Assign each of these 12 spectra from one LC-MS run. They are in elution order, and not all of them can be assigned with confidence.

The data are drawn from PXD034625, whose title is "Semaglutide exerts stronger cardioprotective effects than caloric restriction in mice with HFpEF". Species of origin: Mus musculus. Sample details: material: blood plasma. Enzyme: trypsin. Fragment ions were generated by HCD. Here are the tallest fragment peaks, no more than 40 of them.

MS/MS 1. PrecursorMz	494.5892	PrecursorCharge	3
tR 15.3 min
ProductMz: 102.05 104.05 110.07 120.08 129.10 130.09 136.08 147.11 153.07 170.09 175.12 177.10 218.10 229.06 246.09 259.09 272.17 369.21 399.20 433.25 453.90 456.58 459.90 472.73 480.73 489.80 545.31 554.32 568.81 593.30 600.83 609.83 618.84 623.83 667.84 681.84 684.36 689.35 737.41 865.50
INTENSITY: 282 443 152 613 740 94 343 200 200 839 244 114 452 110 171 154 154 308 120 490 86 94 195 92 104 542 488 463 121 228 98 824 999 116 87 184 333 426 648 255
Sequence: NMEELKGH(cam)LTPR, probability 0.70; else other, probability 0.30
Fragment assignments: 175.12 [y1] | 272.17 [y2] | 737.41 [y6] | 369.21 [y6^2+] | 865.50 [y7] | 433.25 [y7^2+] | 489.80 [y8^2+] | 554.32 [y9^2+] | 618.84 [y10^2+] | 684.36 [y11^2+] | 456.58 [y11^3+] | 246.09 [b2] | 545.31 [y9-H2O^2+] | 609.83 [y10-H2O^2+] | 229.06 [b2-NH3] | 218.10 [a2] | 259.09 [int(EE)] | 102.05 [Imm-E] | 104.05 [Imm-M] | 110.07 [Imm-H]

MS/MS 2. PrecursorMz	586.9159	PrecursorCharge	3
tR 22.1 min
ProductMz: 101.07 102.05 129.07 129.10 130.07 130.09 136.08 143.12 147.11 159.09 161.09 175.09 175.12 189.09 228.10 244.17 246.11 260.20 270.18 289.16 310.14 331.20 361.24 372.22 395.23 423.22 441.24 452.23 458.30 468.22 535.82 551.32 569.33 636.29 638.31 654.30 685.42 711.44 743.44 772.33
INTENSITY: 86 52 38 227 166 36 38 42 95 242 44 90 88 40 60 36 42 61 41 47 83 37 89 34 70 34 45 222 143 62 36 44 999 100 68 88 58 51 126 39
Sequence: QC(cam)SKEDGGGWW(ox)YNR, probability 0.25; else QC(cam)SKEDGGGW(ox)WYNR, probability 0.10; else other, probability 0.65
Fragment assignments for the first candidate: 175.12 [y1] | 289.16 [y2] | 452.23 [y3] | 654.30 [y4] | 636.29 [y4-H2O] | 101.07 [a1] | 102.05 [Imm-E] | 136.08 [Imm-Y] | 159.09 [Imm-W]

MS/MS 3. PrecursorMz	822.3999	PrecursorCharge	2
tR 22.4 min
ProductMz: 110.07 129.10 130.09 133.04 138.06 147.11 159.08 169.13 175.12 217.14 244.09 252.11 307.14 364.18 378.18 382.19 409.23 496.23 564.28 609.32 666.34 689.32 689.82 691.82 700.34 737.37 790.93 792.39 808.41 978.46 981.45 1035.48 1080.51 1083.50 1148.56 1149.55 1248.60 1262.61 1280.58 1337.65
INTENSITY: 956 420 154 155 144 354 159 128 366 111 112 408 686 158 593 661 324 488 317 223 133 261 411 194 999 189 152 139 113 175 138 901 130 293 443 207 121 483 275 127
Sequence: LMHNLGGEEVSVAC(cam)K, probability 0.99
Termini: one end was not made by the enzyme; Order taken from the database: L1-M2, G7-E8, S11-V12
Fragment assignments: 147.11 [y1] | 307.14 [y2] | 378.18 [y3] | 564.28 [y5] | 792.39 [y7] | 978.46 [y9] | 1035.48 [y10] | 1148.56 [y11] | 1262.61 [y12] | 700.34 [y13^2+] | 382.19 [b3] | 496.23 [b4] | 609.32 [b5] | 666.34 [b6] | 981.45 [b9] | 1080.51 [b10] | 1337.65 [b13] | 129.10 [y1-H2O] | 130.09 [y1-NH3] | 691.82 [y13-NH3^2+] | 364.18 [b3-H2O] | 1248.60 [b12-H2O] | 217.14 [a2] | 244.09 [int(GGE)] | 252.11 [int(HN)] | 110.07 [Imm-H] | 133.04 [Imm-C(cam)]

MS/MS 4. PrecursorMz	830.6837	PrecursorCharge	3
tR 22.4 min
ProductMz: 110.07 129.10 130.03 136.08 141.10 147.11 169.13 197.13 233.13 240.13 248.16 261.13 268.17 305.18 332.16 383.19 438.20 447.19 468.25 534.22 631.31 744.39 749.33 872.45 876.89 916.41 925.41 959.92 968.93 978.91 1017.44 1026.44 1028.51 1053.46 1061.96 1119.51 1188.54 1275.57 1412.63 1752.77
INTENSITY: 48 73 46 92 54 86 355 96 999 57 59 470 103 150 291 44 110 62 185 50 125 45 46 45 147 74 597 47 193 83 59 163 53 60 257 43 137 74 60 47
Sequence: M(ox)LADSPP(ox)QDHSC(cam)C(cam)SGALYYGTK, probability 0.25; else M(ox)LADSP(ox)PQDHSC(cam)C(cam)SGALYYGTK, probability 0.25; else M(ox)LADSPPQDH(ox)SC(cam)C(cam)SGALYYGTK, probability 0.20; else other, probability 0.30
Fragment assignments for the first candidate: 147.11 [y1] | 248.16 [y2] | 305.18 [y3] | 468.25 [y4] | 631.31 [y5] | 744.39 [y6] | 872.45 [y8] | 1119.51 [y10] | 978.91 [y17^2+] | 261.13 [b2] | 332.16 [b3] | 447.19 [b4] | 534.22 [b5] | 129.10 [y1-H2O] | 197.13 [b2-CH4SO] | 268.17 [b3-CH4SO] | 383.19 [b4-CH4SO] | 233.13 [a2] | 110.07 [Imm-H] | 136.08 [Imm-Y]

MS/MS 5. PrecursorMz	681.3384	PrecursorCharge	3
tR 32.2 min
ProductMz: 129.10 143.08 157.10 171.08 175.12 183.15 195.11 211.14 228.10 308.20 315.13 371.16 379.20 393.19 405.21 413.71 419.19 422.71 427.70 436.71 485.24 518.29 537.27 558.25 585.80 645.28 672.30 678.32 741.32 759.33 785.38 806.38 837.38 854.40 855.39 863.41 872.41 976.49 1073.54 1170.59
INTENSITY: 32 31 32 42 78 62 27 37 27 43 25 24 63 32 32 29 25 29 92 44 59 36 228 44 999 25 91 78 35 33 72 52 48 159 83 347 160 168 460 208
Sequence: (+26)-SGGSKDNLSPPLGQC(cam)LTER, probability 0.80; else other, probability 0.20
Fragment assignments: 175.12 [y1] | 405.21 [y3] | 518.29 [y4] | 678.32 [y5] | 806.38 [y6] | 863.41 [y7] | 976.49 [y8] | 1073.54 [y9] | 537.27 [y9^2+] | 1170.59 [y10] | 585.80 [y10^2+] | 171.08 [b2] | 228.10 [b3] | 315.13 [b4] | 558.25 [b6] | 672.30 [b7] | 785.38 [b8] | 393.19 [b8^2+] | 872.41 [b9] | 436.71 [b9^2+] | 485.24 [b10^2+] | 854.40 [b9-H2O] | 427.70 [b9-H2O^2+] | 143.08 [a2] | 183.15 [int(PL-CO)] | 195.11 [int(PP)] | 211.14 [int(PL)] | 308.20 [int(PPL)]

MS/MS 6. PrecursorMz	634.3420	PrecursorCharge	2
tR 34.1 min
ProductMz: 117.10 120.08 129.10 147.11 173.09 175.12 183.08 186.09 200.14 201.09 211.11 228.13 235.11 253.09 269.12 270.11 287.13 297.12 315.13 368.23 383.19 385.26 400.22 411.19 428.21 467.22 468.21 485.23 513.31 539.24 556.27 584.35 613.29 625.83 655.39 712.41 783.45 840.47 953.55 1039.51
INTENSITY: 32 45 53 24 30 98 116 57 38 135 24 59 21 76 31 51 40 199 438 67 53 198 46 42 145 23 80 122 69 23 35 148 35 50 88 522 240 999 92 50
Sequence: (fo)-TANLGAGAAQPLR, probability 0.65; else T(fo)ANLGAGAAQPLR, probability 0.20; else other, probability 0.15
Fragment assignments for the first candidate: 175.12 [y1] | 385.26 [y3] | 513.31 [y4] | 584.35 [y5] | 655.39 [y6] | 712.41 [y7] | 783.45 [y8] | 840.47 [y9] | 953.55 [y10] | 201.09 [b2] | 315.13 [b3] | 428.21 [b4] | 485.23 [b5] | 556.27 [b6] | 613.29 [b7] | 368.23 [y3-NH3] | 183.08 [b2-H2O] | 297.12 [b3-H2O] | 411.19 [b4-NH3] | 467.22 [b5-H2O] | 468.21 [b5-NH3] | 539.24 [b6-NH3] | 173.09 [a2] | 287.13 [a3] | 400.22 [a4] | 625.83 [precursor-NH3^2+] | 186.09 [int(AN)] | 200.14 [int(NL-CO)] | 228.13 [int(NL)]

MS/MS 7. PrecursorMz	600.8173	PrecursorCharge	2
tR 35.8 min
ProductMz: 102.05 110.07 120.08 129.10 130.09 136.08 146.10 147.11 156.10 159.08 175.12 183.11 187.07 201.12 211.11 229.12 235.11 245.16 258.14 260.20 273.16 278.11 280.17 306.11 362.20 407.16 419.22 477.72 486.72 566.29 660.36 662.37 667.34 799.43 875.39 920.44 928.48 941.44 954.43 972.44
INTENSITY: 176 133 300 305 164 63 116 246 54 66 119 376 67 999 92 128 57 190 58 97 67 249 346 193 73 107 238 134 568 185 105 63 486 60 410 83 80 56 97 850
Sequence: (+26)-VFEHSSVELK, probability 0.70; else other, probability 0.30
Fragment assignments: 147.11 [y1] | 260.20 [y2] | 662.37 [y6] | 799.43 [y7] | 928.48 [y8] | 273.16 [b2] | 941.44 [b8] | 129.10 [y1-H2O] | 130.09 [y1-NH3] | 245.16 [a2] | 102.05 [Imm-E] | 110.07 [Imm-H] | 120.08 [Imm-F]

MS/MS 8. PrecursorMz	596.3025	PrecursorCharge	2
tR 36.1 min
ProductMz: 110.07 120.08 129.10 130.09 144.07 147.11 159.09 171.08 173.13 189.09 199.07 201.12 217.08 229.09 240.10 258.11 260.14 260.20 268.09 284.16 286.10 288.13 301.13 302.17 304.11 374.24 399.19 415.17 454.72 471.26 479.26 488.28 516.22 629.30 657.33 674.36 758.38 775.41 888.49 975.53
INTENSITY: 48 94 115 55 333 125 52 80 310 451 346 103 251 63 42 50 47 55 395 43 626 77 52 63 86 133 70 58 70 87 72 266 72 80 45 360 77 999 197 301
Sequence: DTSITWNNLK, probability 0.99
Termini: one end was not made by the enzyme; Order taken from the database: D1-T2
Fragment assignments: 147.11 [y1] | 260.20 [y2] | 374.24 [y3] | 488.28 [y4] | 674.36 [y5] | 775.41 [y6] | 888.49 [y7] | 975.53 [y8] | 217.08 [b2] | 304.11 [b3] | 129.10 [y1-H2O] | 130.09 [y1-NH3] | 471.26 [y4-NH3] | 657.33 [y5-NH3] | 758.38 [y6-NH3] | 479.26 [y8-H2O^2+] | 199.07 [b2-H2O] | 286.10 [b3-H2O] | 399.19 [b4-H2O] | 189.09 [a2] | 173.13 [int(SI-CO)] | 201.12 [int(SI)] | 229.09 [int(NN)] | 260.14 [int(TW-CO)] | 284.16 [int(TSI-H2O)] | 288.13 [int(TW)] | 301.13 [int(WN)] | 302.17 [int(TSI)] | 415.17 [int(WNN)] | 516.22 [int(TWNN)] | 159.09 [Imm-W]

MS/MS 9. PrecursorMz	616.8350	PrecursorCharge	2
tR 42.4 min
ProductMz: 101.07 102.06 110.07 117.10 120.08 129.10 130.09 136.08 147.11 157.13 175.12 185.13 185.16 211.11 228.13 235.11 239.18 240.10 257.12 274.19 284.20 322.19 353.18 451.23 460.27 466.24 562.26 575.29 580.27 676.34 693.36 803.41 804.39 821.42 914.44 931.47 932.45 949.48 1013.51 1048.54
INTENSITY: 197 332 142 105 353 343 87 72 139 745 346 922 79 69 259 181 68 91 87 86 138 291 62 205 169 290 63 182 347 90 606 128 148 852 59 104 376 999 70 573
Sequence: ALVQQLEQ(deam)FR, probability 0.99
Order taken from the database: A1-L2
Fragment assignments: 175.12 [y1] | 322.19 [y2] | 451.23 [y3] | 580.27 [y4] | 693.36 [y5] | 821.42 [y6] | 949.48 [y7] | 1048.54 [y8] | 185.13 [b2] | 284.20 [b3] | 562.26 [y4-H2O] | 803.41 [y6-H2O] | 804.39 [y6-NH3] | 931.47 [y7-H2O] | 932.45 [y7-NH3] | 466.24 [y7-H2O^2+] | 157.13 [a2] | 228.13 [int(VQ)] | 257.12 [int(QQ)] | 101.07 [Imm-Q] | 102.06 [Imm-E] | 120.08 [Imm-F]

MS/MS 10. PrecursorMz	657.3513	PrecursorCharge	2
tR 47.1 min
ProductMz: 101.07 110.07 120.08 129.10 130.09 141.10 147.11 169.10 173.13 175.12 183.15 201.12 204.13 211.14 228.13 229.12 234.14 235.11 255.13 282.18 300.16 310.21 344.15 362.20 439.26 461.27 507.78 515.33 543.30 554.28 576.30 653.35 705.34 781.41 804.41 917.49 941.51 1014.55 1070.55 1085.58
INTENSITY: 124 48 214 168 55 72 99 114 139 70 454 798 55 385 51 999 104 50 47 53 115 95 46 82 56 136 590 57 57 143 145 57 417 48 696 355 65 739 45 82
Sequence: N(deam)LAPLVEDVQSK, probability 0.98
Order taken from the database: N1-L2
Fragment assignments: 147.11 [y1] | 234.14 [y2] | 362.20 [y3] | 461.27 [y4] | 576.30 [y5] | 705.34 [y6] | 804.41 [y7] | 917.49 [y8] | 1014.55 [y9] | 507.78 [y9^2+] | 1085.58 [y10] | 543.30 [y10^2+] | 229.12 [b2] | 300.16 [b3] | 129.10 [y1-H2O] | 130.09 [y1-NH3] | 201.12 [a2] | 141.10 [int(AP-CO)] | 169.10 [int(AP)] | 183.15 [int(PL-CO)] | 211.14 [int(PL)] | 228.13 [int(VQ)] | 282.18 [int(LAP)] | 310.21 [int(PLV)] | 344.15 [int(VED)] | 439.26 [int(PLVE)] | 554.28 [int(PLVED)] | 653.35 [int(PLVEDV)] | 101.07 [Imm-Q]

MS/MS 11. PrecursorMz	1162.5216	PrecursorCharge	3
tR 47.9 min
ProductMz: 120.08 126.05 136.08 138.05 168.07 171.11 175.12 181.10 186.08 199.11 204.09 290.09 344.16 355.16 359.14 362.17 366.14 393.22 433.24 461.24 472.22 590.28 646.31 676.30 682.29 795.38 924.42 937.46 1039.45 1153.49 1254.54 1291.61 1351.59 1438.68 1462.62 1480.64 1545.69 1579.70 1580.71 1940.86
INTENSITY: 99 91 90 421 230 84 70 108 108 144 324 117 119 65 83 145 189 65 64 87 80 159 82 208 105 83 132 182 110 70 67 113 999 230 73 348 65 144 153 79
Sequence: LC(cam)M(ox)AALSHQP(ox)QEFPTYVEPTNDEIC(cam)EAFR, probability 0.20; else LC(cam)M(ox)AALSH(ox)QPQEFPTYVEPTNDEIC(cam)EAFR, probability 0.15; else other, probability 0.65
Fragment assignments for the first candidate: 175.12 [y1] | 393.22 [y3] | 682.29 [y5] | 795.38 [y6] | 924.42 [y7] | 1039.45 [y8] | 1153.49 [y9] | 1254.54 [y10] | 1351.59 [y11] | 676.30 [y11^2+] | 1480.64 [y12] | 1579.70 [y13] | 1940.86 [y16] | 1545.69 [b13] | 1462.62 [y12-H2O] | 171.11 [int(PT-CO)] | 181.10 [int(PT-H2O)] | 199.11 [int(PT)] | 344.16 [int(PTY-H2O)] | 362.17 [int(PTY)] | 461.24 [int(PTYV)] | 590.28 [int(PTYVE)] | 120.08 [Imm-F] | 136.08 [Imm-Y] | 1580.71 [y13 isotope]

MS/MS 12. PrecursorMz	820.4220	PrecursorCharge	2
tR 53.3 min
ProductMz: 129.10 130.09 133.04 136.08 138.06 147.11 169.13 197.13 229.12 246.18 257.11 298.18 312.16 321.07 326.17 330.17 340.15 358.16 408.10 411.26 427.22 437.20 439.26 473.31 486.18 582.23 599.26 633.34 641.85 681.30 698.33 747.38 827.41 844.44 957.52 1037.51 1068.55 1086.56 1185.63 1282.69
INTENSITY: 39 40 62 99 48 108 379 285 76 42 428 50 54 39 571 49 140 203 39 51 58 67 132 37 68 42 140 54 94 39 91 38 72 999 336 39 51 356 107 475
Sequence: (fo)-EVTPVELPNC(cam)NLVK, probability 0.85; else other, probability 0.15
Order taken from the database: E1-V2, N11-L12
Fragment assignments: 147.11 [y1] | 246.18 [y2] | 473.31 [y4] | 633.34 [y5] | 747.38 [y6] | 844.44 [y7] | 957.52 [y8] | 1086.56 [y9] | 1185.63 [y10] | 1282.69 [y11] | 641.85 [y11^2+] | 257.11 [b2] | 358.16 [b3] | 129.10 [y1-H2O] | 130.09 [y1-NH3] | 827.41 [y7-NH3] | 1068.55 [y9-H2O] | 340.15 [b3-H2O] | 437.20 [b4-H2O] | 229.12 [a2] | 330.17 [a3] | 169.13 [int(PV-CO)] | 197.13 [int(PV)] | 298.18 [int(VTP)] | 326.17 [int(PVE)] | 427.22 [int(TPVE)] | 439.26 [int(PVEL)] | 486.18 [int(PNC(cam)N)] | 599.26 [int(PNC(cam)NL)] | 698.33 [int(PNC(cam)NLV)] | 133.04 [Imm-C(cam)]